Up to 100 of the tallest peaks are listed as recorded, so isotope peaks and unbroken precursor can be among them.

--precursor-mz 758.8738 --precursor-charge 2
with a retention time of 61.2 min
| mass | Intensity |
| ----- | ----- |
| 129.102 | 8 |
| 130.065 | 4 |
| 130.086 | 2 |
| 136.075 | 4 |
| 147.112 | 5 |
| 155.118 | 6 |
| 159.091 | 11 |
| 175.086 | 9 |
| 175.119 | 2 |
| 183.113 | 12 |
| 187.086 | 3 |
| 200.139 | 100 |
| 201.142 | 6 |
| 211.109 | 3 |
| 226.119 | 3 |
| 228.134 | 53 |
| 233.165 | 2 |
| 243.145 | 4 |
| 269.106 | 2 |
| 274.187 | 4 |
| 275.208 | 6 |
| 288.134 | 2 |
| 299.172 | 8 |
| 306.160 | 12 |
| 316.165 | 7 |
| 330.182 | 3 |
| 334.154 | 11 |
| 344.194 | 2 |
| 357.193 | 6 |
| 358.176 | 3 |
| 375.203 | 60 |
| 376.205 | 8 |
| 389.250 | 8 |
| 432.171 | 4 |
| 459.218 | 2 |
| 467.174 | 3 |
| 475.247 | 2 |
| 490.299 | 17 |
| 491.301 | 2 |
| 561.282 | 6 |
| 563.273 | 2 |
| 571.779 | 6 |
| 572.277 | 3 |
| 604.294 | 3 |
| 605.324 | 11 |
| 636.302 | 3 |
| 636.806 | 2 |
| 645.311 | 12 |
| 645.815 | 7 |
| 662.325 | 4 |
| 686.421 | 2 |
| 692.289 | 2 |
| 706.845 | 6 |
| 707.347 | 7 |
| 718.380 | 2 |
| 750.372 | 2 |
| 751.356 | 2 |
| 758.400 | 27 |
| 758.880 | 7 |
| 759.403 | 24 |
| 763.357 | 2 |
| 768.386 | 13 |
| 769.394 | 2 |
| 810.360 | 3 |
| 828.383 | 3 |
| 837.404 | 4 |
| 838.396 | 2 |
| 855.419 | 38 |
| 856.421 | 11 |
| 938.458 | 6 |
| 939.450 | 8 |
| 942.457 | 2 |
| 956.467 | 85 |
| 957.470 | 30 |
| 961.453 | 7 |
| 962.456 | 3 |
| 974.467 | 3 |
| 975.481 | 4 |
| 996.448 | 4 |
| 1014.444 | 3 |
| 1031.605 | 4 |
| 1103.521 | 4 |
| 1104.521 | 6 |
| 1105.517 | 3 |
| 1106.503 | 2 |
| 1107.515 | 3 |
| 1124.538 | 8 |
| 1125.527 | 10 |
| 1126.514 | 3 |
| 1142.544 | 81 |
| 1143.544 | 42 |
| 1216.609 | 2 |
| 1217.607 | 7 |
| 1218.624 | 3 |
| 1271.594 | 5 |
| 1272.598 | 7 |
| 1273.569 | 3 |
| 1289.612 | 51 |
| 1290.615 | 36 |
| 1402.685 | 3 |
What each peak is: 147.11 y1 +K, 275.21 y2 +K, 389.25 y3 +N, 490.30 y4 +T, 605.32 y5 +D, 768.39 y6 +Y, 855.42 y7 +S, 956.47 y8 +T, 1142.54 y9 +W, 571.78 y9²⁺, 1289.61 y10 +F, 645.31 y10²⁺, 1402.69 y11 +L, 228.13 b2 +NL, 375.20 b3 +F, 561.28 b4 +W, 662.33 b5 +T, 129.10 y1-H2O, 130.09 y1-NH3, 751.36 y6-NH3, 837.40 y7-H2O, 838.40 y7-NH3, 938.46 y8-H2O, 939.45 y8-NH3, 1124.54 y9-H2O, 1125.53 y9-NH3, 1271.59 y10-H2O, 1272.60 y10-NH3, 636.30 y10-H2O²⁺, 211.11 b2-NH3, 357.19 b3-H2O, 358.18 b3-NH3, 200.14 a2, 243.15 int(NK), 288.13 int(WT), 306.16 int(FW-CO), 334.15 int(FW), 344.19 int(TNK), 459.22 int(DTNK), 467.17 int(TSYD), 136.08 imm Y, 159.09 imm W, 201.14 a2 iso1, 376.21 b3 iso1, 491.30 y4 iso1, 572.28 y9²⁺ iso1, 636.81 y10-H2O²⁺ iso1, 645.82 y10²⁺ iso1, 769.39 y6 iso1, 856.42 y7 iso1, 957.47 y8 iso1, 1143.54 y9 iso1, 1290.62 y10 iso1
Peptide candidates: {"NLFWTSYDTNKK": "99%"}
Modifications: none; Formula: C70H101N17O21; Calculated mass: 1515.7358 Da; Protein match: Prolow-density lipoprotein receptor-related protein 1 (LRP1, Q07954); Measured neutral mass: 1515.733 Da; Residues the ladder does not order: none
Probable second peptide in the scan: IGQLEEQLEQEAK/2 at m/z 757.89, with 299.17 b3, 475.25 y4, 604.29 y5, 1103.52 y9, 1216.61 y10

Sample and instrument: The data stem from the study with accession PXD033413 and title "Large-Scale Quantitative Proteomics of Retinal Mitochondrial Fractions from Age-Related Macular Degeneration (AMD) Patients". Sample origin: Homo sapiens. The sample: material: retinal pigment epithelium, organelle-enriched fraction; clinical group: early AMD (Minnesota Grading System stage 2). Cleavage enzyme: trypsin. The data come from Orbitrap Fusion Lumos.